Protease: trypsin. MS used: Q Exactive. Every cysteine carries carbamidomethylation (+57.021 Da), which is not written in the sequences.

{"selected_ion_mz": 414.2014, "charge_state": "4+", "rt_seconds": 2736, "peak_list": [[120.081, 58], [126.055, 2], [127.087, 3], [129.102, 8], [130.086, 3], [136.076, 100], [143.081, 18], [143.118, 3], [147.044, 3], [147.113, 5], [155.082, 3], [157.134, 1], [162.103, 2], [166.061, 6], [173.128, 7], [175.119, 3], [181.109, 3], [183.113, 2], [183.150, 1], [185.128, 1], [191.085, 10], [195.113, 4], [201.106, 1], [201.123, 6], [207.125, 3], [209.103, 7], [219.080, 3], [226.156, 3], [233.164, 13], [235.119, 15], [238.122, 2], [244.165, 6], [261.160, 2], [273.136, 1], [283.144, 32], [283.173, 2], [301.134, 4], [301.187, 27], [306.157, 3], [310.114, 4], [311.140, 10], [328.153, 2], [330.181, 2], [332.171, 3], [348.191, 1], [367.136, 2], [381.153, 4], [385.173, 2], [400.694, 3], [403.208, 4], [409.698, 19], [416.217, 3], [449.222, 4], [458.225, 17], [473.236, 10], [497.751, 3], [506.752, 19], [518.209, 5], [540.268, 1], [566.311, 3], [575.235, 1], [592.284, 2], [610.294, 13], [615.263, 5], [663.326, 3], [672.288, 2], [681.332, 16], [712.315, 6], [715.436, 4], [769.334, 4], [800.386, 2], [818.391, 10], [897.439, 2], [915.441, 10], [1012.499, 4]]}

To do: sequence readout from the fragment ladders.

The 4+ precursor ion, m/z 414.2014, has neutral mass 1652.776 Da.

From a start of water plus a proton (19.018), the y ions read from the C-terminal end:
y1 147.113: +128.095 = K
y2 244.165: +97.052 = P
y3 301.187: +57.022 = G
y4 416.217: +115.030 = D
y5 473.236: +57.019 = G
y6 610.294: +137.058 = H
y7 681.332: +71.038 = A
y8 818.391: +137.059 = H
y9 915.441: +97.050 = P
y10 1012.499: +97.058 = P
Remainder from the last y ion to MH+: 641.28 = a gap, left open

These singly charged ions give only part of the sequence: [gap 641.28]PPHAHGDGPK.

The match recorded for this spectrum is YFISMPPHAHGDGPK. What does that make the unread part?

YFISM accounts for the 641.28 gap (calc. 641.288).
Total: 1652.777 Da calculated, 1652.776 Da from the precursor.

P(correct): 99%
Assigned peaks:
- 120.081: immonium F
- 127.087: internal-GP-CO
- 129.102: y1-H2O
- 130.086: y1-NH3
- 136.076: immonium Y
- 147.113: y1
- 155.082: internal-GP
- 173.128: internal-IS-CO
- 181.109: internal-HA-CO
- 183.113: internal-IS-H2O
- 191.085: internal-SM-CO
- 195.113: internal-PP
- 201.123: internal-IS
- 207.125: internal-PH-CO
- 209.103: internal-HA
- 219.080: internal-SM
- 226.156: y2-H2O
- 233.164: internal-FI-CO
- 235.119: internal-PH
- 244.165: y2
- 261.160: internal-FI
- 283.144: a2
- 301.187: y3
- 306.157: internal-PHA
- 310.114: internal-HGD
- 311.140: b2
- 330.181: internal-FIS-H2O
- 332.171: internal-PPH
- 348.191: internal-FIS
- 367.136: internal-HGDG
- 381.153: internal-AHGD
- 400.694: y8-H2O^2
- 403.208: internal-PPHA
- 409.698: y8^2
- 416.217: y4
- 449.222: y9-H2O^2
- 458.225: y9^2
- 473.236: y5
- 497.751: y10-H2O^2
- 506.752: y10^2
- 540.268: internal-PPHAH
- 592.284: y6-H2O
- 610.294: y6
- 615.263: internal-PHAHGD
- 663.326: y7-H2O
- 681.332: y7
- 800.386: y8-H2O
- 818.391: y8
- 897.439: y9-H2O
- 915.441: y9
- 1012.499: y10